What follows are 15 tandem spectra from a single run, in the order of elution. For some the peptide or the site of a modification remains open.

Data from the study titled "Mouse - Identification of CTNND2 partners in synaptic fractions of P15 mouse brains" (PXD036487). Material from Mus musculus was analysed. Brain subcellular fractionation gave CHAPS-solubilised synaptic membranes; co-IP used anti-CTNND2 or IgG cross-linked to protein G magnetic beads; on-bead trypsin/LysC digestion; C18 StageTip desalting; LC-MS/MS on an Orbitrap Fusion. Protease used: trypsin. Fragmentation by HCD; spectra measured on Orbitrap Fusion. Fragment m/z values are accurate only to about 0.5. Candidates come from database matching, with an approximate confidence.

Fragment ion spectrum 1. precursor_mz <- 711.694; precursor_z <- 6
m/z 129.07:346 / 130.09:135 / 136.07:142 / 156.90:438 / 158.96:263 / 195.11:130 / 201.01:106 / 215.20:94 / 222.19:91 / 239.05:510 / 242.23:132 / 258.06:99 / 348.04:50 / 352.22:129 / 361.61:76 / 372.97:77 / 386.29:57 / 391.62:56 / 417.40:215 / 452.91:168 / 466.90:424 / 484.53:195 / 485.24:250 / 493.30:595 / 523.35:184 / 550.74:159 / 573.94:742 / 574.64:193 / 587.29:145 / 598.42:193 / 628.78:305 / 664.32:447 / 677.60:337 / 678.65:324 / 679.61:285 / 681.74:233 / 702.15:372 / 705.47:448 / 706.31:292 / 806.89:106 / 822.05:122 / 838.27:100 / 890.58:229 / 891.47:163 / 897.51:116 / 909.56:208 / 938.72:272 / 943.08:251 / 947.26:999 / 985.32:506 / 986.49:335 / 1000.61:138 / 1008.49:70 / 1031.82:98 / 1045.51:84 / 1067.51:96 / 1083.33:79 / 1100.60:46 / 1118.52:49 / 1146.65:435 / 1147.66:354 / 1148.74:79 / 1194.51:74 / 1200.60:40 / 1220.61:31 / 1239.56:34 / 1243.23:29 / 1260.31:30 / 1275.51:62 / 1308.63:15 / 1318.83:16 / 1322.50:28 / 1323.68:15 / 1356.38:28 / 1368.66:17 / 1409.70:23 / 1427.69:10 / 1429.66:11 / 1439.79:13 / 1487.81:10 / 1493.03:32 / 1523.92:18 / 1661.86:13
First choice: unassigned
Measured neutral mass: 4264.120 Da

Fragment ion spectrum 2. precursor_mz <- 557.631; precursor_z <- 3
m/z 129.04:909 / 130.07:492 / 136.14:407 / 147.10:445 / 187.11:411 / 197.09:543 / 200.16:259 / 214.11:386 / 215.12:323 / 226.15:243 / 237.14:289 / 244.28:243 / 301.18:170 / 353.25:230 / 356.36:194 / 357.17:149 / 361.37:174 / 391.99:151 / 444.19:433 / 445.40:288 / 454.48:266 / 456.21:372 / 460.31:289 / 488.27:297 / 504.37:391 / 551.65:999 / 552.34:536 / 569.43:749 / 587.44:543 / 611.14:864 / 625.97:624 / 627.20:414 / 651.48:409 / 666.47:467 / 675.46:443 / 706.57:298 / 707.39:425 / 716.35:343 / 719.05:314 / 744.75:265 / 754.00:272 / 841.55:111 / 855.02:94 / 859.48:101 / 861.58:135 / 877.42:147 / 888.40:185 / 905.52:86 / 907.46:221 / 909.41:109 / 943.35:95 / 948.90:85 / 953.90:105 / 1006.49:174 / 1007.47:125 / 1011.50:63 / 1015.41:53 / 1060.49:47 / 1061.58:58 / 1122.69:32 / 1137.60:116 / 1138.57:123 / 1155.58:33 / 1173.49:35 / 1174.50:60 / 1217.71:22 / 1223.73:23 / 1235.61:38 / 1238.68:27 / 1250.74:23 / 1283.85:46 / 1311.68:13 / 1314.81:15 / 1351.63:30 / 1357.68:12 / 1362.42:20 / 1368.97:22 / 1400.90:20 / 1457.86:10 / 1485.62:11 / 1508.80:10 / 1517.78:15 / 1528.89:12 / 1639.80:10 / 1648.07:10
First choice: unknown
Measured neutral mass: 1669.871 Da

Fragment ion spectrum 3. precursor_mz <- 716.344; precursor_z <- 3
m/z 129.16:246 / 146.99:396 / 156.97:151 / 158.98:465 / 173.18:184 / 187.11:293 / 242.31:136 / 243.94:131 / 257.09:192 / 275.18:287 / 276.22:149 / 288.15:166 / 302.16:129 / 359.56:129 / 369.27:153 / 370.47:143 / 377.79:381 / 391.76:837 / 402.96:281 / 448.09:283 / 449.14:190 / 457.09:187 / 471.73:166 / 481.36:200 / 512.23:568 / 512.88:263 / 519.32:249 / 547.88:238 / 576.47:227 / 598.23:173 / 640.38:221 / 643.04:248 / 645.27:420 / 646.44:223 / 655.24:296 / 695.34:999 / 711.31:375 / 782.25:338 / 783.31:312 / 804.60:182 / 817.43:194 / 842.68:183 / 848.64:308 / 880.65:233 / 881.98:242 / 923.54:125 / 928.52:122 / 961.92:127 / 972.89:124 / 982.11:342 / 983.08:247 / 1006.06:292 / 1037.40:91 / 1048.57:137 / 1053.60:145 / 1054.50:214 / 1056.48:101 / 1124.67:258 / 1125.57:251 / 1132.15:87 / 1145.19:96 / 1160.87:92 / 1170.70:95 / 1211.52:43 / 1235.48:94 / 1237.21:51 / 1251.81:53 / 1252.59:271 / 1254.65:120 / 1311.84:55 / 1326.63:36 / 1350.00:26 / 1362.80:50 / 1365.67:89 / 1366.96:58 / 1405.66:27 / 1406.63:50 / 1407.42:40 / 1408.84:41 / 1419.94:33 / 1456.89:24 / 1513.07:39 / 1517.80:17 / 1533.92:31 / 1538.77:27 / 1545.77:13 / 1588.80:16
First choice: no peptide assigned
Measured neutral mass: 2146.010 Da

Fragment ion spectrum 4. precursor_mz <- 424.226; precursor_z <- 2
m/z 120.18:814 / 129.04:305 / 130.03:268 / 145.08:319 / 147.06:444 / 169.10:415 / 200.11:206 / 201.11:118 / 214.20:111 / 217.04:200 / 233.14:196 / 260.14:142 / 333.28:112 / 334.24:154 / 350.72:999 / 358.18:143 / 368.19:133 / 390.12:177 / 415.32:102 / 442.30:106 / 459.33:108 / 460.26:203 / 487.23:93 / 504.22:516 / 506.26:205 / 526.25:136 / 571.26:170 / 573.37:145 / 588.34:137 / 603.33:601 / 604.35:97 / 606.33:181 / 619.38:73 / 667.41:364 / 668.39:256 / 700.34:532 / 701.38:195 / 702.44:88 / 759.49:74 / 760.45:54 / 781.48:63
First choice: FPVNGWK
Confidence: confident, 98%
Could also be: n/a
Formula: C42H58N10O9 | Calculated mass: 846.4388 Da | Organism: Mus musculus | Measured neutral mass: 846.437 Da
Interpreted peaks:
129.04,y1-H2O
147.06,y1
217.04,a2
333.28,y2
350.72,y6^2
390.12,y3
415.32,precursor-H2O^2
487.23,y4-NH3 or a5
504.22,y4
603.33,y5
604.35,y5 iso1
700.34,y6

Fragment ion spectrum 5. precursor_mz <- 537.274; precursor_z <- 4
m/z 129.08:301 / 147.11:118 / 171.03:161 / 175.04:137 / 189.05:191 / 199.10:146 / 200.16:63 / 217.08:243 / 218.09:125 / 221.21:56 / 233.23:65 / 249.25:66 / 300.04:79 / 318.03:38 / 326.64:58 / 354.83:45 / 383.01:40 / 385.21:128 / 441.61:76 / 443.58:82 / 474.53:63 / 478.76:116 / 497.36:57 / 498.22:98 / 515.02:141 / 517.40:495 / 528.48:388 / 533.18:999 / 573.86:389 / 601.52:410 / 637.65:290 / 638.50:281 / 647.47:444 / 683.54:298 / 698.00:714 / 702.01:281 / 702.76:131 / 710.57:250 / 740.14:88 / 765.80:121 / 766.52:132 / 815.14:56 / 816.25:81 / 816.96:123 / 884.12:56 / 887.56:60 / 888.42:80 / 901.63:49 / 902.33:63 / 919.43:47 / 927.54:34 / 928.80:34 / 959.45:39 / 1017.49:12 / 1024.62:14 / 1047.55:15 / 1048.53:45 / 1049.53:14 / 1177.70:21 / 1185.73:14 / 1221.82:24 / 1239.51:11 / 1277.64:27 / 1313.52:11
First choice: QSEGLTKEYDRLLEEHAK
Confidence: confident, 98%
Could also be: n/a
Formula: C92H148N26O33 | Calculated mass: 2145.0702 Da | Organism: Mus musculus | Measured neutral mass: 2145.067 Da
Interpreted peaks:
129.08,y1-H2O
147.11,y1
199.10,b2-NH3
385.21,b4-NH3
497.36,b5-H2O
498.22,b5-NH3 or y8^2
515.02,b5
533.18,precursor-H2O^4
601.52,y15^3
637.65,y10^2
702.01,y11^2 or b12-H2O^2
765.80,y12^2
816.25,y13^2
887.56,b15-H2O^2
901.63,y15^2

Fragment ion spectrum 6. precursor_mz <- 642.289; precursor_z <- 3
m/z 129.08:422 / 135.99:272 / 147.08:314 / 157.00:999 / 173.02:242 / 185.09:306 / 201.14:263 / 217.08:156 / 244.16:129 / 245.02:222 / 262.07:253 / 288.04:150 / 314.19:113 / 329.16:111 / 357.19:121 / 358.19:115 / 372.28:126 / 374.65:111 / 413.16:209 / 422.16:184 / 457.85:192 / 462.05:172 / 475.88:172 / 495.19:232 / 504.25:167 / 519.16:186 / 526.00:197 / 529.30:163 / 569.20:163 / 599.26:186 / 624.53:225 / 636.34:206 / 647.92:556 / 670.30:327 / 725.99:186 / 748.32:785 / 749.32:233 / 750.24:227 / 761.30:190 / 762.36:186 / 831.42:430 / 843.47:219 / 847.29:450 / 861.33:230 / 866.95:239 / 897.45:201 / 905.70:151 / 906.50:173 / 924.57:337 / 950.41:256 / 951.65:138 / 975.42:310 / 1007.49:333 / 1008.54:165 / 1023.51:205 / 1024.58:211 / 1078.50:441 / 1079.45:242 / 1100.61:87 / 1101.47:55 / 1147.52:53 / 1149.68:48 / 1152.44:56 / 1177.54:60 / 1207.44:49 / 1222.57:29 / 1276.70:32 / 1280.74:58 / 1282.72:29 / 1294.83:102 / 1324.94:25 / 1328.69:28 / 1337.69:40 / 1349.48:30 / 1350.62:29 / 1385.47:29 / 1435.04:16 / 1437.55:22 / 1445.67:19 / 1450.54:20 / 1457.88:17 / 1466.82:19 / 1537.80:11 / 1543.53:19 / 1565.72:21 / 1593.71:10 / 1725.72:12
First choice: unidentified
Measured neutral mass: 1923.845 Da

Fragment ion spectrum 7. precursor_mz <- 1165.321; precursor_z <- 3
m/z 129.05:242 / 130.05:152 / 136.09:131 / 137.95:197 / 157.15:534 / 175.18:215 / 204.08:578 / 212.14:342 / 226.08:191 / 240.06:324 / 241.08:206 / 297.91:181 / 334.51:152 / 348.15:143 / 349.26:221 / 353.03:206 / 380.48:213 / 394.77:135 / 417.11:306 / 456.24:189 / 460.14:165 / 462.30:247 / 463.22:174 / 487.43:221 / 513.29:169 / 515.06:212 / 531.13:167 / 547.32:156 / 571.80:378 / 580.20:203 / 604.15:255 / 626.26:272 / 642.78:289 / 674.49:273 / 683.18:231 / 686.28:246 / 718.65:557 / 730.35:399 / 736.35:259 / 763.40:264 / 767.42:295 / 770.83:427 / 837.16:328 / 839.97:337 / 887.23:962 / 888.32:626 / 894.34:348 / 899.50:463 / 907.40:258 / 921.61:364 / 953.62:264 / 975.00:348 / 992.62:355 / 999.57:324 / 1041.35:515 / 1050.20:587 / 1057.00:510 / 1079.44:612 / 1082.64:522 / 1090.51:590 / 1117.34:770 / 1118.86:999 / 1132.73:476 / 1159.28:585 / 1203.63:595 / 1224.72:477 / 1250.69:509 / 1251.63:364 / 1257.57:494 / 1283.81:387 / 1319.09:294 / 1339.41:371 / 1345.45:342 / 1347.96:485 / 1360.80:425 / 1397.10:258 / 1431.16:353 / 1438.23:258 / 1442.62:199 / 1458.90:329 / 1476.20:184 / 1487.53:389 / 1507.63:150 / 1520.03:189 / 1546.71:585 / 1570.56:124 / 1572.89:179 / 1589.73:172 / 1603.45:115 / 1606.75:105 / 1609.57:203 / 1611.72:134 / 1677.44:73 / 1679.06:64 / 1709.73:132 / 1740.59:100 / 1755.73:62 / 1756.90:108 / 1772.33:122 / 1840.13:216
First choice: not identified
Measured neutral mass: 3492.941 Da

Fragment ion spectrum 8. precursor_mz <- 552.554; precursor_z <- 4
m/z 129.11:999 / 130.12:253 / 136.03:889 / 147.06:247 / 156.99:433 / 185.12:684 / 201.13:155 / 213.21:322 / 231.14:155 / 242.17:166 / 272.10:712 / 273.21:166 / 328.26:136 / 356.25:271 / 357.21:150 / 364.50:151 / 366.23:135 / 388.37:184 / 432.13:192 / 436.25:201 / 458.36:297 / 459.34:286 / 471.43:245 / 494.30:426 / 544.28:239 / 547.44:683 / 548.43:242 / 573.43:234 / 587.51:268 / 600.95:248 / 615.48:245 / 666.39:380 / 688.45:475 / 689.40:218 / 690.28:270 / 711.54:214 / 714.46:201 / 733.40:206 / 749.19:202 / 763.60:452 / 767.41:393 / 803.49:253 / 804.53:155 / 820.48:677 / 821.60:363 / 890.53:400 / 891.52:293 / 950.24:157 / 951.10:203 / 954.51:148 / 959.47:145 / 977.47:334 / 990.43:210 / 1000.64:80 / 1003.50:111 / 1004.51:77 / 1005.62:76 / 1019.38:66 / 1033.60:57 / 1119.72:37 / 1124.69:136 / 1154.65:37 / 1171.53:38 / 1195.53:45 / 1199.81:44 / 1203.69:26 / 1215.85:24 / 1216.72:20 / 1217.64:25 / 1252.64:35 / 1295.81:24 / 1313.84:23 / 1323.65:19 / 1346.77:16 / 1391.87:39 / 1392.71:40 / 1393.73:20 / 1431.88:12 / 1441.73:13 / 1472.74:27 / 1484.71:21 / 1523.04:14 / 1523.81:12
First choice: no confident match
Measured neutral mass: 2206.187 Da

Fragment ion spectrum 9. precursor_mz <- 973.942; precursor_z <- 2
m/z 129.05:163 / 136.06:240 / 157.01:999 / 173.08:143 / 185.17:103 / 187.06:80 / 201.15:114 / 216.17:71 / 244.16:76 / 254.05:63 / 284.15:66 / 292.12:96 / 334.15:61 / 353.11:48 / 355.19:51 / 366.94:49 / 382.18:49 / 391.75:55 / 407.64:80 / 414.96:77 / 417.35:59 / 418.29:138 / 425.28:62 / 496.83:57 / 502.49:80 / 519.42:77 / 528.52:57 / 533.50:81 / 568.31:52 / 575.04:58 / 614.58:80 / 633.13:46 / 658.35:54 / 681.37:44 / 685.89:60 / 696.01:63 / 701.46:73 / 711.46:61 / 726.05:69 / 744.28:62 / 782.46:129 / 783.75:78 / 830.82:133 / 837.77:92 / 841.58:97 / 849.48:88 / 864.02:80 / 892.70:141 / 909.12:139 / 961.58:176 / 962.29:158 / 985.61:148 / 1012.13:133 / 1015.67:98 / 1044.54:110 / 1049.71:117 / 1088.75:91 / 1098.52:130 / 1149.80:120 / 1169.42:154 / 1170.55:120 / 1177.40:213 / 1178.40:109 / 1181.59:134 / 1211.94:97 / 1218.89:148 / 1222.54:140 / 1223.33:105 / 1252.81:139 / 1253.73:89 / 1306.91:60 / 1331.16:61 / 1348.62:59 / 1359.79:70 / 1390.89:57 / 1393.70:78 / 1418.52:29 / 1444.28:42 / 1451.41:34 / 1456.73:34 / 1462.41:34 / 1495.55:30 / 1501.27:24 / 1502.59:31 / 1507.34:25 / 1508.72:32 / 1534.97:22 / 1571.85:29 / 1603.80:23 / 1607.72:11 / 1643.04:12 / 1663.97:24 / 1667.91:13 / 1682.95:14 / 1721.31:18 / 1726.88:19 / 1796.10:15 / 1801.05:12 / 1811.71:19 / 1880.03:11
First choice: not identified
Measured neutral mass: 1945.869 Da

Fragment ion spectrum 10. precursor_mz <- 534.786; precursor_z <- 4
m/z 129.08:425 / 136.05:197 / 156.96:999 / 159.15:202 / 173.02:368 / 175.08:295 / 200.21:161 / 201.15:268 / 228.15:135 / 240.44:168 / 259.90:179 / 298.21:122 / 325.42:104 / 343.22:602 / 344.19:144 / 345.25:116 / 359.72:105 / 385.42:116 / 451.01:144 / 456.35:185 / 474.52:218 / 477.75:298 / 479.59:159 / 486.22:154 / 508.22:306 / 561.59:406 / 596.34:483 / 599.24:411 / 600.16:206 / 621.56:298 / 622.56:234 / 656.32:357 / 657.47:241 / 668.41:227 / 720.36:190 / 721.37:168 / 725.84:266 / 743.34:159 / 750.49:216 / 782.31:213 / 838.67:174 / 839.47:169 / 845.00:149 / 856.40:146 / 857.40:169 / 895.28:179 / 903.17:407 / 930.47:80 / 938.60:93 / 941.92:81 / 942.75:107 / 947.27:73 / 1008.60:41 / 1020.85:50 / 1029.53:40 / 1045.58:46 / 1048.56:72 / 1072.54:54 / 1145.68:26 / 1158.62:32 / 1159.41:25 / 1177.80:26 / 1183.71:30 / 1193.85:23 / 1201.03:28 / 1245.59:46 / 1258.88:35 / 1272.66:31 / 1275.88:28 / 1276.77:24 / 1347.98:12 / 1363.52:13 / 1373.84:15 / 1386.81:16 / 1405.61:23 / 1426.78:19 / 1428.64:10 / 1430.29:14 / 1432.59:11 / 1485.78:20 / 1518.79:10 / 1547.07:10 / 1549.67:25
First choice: unidentified
Measured neutral mass: 2135.115 Da

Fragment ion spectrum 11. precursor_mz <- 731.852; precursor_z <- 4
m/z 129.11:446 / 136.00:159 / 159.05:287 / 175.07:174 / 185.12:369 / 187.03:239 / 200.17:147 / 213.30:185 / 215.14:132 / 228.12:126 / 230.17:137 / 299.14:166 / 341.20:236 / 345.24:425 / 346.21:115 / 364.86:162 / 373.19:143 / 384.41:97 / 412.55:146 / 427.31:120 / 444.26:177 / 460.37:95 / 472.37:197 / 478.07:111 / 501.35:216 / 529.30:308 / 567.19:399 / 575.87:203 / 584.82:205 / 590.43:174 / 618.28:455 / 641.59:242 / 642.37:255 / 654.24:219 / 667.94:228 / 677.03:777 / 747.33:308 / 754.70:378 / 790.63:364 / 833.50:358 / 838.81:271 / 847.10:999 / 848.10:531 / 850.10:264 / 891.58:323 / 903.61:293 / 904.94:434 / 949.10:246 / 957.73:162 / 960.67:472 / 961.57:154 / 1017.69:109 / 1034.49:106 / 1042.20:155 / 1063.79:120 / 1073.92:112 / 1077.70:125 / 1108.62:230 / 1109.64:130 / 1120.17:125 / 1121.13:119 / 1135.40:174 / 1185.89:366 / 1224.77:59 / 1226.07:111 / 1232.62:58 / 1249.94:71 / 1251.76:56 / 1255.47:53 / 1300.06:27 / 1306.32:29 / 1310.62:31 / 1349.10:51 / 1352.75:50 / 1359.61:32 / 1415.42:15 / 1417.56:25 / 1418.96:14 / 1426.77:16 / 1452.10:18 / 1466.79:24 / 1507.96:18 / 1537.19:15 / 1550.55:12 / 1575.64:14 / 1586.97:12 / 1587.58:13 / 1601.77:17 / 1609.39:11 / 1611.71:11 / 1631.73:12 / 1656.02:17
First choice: VIITKTDADADSWSEIREDDAAFEAR
Confidence: probable, 95%
Could also be: n/a
Formula: C125H194N34O47 | Calculated mass: 2923.3836 Da | Organism: Mus musculus | Measured neutral mass: 2923.379 Da
Interpreted peaks:
159.05,Imm-W
175.07,y1
185.12,a2
213.30,b2
228.12,y2-H2O
427.31,b4
590.43,y10^2
754.70,y13^2 or b20^3
790.63,y21^3
833.50,y22^3
891.58,y15^2
904.94,y24^3
949.10,y16^2
957.73,b9
1042.20,y18^2
1073.92,b19^2
1077.70,y19^2
1135.40,y20^2
1185.89,y21^2
1249.94,y22^2
1300.06,y23^2

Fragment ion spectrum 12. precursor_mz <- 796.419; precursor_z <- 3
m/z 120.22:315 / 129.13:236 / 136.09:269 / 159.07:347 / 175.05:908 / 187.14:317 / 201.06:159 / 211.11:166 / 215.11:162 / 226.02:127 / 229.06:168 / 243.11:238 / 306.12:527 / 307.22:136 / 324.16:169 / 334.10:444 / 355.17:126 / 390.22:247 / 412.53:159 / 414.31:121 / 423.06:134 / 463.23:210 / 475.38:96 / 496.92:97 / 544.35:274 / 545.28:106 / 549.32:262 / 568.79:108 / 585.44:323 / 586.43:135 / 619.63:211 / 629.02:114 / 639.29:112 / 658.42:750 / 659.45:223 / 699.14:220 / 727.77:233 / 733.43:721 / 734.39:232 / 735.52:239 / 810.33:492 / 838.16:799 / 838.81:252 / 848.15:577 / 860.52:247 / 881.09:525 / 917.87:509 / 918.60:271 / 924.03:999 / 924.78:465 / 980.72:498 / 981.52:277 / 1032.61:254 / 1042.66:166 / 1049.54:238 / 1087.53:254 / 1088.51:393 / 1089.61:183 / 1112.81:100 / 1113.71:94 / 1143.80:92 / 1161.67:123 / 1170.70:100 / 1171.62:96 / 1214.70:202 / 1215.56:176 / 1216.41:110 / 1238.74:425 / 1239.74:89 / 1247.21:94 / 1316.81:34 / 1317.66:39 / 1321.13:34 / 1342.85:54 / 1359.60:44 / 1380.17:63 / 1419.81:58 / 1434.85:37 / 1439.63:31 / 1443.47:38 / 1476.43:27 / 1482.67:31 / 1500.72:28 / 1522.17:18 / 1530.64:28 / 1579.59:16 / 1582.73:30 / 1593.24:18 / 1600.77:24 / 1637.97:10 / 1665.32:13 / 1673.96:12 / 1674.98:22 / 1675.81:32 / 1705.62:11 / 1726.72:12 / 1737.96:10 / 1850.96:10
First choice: no reliable match
Measured neutral mass: 2386.235 Da

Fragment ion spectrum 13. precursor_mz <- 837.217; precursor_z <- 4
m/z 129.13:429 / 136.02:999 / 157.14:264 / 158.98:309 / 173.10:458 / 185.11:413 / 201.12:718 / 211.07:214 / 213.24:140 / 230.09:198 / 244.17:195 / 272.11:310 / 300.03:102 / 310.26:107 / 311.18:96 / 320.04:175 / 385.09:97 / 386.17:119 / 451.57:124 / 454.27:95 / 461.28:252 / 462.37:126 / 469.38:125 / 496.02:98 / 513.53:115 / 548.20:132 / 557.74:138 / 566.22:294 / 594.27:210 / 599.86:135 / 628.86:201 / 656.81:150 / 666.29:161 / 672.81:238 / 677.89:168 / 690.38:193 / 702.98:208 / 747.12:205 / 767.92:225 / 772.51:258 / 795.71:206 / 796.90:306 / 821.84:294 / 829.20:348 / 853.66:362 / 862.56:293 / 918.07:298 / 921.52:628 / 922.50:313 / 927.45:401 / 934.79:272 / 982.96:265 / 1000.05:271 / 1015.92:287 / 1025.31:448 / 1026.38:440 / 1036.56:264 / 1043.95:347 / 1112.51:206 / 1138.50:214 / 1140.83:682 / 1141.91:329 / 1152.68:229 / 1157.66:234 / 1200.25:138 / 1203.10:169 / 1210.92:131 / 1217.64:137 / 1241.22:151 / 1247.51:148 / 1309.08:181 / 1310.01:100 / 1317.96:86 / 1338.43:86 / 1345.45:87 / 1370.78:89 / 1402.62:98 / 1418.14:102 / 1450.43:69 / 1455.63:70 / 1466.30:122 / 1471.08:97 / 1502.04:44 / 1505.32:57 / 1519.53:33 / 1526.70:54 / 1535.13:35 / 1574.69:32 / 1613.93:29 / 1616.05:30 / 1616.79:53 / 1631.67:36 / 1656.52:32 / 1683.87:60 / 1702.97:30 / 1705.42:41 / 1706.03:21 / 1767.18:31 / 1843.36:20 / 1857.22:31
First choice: unidentified
Measured neutral mass: 3344.839 Da

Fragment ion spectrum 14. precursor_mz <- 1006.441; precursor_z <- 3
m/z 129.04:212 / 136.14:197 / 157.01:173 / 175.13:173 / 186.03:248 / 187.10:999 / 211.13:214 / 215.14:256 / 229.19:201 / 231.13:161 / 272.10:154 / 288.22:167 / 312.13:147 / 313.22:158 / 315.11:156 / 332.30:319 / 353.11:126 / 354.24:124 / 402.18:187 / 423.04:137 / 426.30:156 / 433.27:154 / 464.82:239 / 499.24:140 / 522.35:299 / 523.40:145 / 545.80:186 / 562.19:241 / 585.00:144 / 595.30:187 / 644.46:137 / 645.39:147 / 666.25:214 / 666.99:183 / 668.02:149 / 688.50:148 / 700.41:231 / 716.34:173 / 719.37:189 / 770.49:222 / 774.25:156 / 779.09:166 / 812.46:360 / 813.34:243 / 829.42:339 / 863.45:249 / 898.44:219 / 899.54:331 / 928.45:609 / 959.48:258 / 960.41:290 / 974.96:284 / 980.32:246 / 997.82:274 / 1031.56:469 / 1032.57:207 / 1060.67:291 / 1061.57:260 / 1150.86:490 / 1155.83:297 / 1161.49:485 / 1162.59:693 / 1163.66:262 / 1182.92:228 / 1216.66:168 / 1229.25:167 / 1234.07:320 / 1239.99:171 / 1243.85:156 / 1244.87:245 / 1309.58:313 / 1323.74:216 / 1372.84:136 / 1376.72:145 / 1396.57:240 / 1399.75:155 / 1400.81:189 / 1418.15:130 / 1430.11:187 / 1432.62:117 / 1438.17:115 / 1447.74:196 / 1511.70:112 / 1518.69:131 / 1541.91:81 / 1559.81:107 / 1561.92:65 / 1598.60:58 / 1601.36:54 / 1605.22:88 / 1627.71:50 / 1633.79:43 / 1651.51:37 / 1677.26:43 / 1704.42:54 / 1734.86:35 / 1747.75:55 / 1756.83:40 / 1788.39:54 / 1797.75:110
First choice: unassigned
Measured neutral mass: 3016.301 Da

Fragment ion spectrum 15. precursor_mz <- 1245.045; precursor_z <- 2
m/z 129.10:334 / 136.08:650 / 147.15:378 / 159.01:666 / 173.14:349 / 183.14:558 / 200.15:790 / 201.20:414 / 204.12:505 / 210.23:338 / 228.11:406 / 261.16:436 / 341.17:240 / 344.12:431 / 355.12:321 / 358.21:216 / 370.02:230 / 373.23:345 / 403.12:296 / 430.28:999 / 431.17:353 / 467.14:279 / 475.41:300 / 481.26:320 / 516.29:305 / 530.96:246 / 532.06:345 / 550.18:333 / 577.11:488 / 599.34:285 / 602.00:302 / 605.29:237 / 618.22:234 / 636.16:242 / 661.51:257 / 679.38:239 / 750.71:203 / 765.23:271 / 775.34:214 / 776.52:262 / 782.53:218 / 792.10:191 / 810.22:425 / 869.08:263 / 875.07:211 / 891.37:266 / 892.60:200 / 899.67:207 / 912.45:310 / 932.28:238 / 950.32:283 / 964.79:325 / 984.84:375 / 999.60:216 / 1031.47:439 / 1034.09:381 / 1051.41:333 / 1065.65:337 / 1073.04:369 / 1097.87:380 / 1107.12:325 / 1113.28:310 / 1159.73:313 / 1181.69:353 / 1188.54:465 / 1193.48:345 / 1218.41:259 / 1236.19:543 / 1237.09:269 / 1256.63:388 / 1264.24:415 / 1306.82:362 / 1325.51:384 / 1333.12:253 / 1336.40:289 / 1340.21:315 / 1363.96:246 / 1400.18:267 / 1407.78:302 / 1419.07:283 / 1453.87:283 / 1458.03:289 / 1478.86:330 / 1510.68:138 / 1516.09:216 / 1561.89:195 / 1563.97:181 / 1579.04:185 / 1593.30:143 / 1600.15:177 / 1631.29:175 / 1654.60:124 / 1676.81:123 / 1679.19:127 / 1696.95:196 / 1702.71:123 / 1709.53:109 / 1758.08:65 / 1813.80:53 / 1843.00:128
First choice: unidentified
Measured neutral mass: 2488.075 Da